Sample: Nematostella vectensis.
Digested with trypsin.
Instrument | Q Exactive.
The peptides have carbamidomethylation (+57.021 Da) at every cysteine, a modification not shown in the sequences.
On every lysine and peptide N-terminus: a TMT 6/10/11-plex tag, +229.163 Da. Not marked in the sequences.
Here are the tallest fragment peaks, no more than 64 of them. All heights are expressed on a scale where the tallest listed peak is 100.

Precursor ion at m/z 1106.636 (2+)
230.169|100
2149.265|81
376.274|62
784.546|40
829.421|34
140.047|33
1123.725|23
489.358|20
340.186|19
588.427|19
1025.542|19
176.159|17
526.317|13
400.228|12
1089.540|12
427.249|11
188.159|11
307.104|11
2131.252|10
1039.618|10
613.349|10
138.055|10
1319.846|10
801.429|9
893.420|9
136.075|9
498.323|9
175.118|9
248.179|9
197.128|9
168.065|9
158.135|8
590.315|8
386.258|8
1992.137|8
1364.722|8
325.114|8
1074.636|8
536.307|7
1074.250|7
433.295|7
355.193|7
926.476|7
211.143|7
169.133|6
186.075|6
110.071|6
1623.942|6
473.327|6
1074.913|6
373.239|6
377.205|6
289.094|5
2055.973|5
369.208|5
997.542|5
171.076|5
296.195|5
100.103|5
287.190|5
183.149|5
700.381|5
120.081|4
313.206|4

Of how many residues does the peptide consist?
It has 16 residues.

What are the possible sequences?
M[Oxidation]NVSSEPVPLEPVVIK (99%)

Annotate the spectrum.
230.17 -> tag ion, 296.20 -> int(PVV), 340.19 -> int(PLE), 376.27 -> y1, 377.21 -> b1, 427.25 -> b2-CH4SO, 489.36 -> y2, 526.32 -> b3-CH4SO, 536.31 -> int(PVPLE), 588.43 -> y3, 590.32 -> b3, 613.35 -> b4-CH4SO, 700.38 -> b5-CH4SO, 784.55 -> y5, 829.42 -> b6-CH4SO, 893.42 -> b6, 926.48 -> b7-CH4SO, 1025.54 -> b8-CH4SO, 1074.64 -> prec-CH4SO^2+, 1089.54 -> b8, 1123.73 -> y8, 1319.85 -> y10, 1364.72 -> b11-CH4SO

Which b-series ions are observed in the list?
b1, b3, b6 and b8.